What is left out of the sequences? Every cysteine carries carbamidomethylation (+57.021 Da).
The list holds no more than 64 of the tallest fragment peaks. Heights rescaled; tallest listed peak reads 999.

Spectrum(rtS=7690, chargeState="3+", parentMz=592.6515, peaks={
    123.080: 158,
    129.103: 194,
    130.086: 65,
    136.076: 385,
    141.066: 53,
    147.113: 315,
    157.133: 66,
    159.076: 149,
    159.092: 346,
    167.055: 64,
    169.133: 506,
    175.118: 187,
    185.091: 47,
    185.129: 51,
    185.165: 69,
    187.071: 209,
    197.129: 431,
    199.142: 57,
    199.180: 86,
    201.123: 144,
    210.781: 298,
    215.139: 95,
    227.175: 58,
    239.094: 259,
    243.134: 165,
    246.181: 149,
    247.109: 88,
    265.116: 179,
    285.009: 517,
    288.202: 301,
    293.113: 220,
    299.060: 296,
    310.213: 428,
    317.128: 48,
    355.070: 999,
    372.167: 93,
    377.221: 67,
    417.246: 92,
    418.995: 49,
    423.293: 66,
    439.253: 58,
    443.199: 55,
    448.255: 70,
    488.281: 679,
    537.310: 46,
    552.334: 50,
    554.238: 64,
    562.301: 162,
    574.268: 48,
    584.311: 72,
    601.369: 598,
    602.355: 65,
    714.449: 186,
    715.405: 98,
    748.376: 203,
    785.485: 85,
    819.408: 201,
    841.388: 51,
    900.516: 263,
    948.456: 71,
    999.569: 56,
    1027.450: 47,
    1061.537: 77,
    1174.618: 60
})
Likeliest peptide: EYLPVLLEAWNAMVK (prob. 99%)
Molecular formula: C84H130N18O22S | Bonds covered: 11 of 14 | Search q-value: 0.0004 | Measured neutral mass: 1774.933 Da
What each peak is: 147.113: y1 | 246.181: y2 | 377.221: y3 | 448.255: y4 | 562.301: y5 | 748.376: y6 | 819.408: y7 | 948.456: y8 | 1061.537: y9 | 1174.618: y10 | 293.113: b2 | 715.405: b6 | 129.103: y1-H2O | 130.086: y1-NH3 | 584.311: b5-H2O | 265.116: a2 | 310.213: int. LPV | 317.128: int. NAM | 372.167: int. AWN | 423.293: int. LPVL | 552.334: int. PVLLE | 136.076: imm Y | 159.092: imm W

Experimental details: Conditions of this sample: organism: human gut metagenome; material: feces. Protease: trypsin. The spectra were recorded on Q Exactive HF.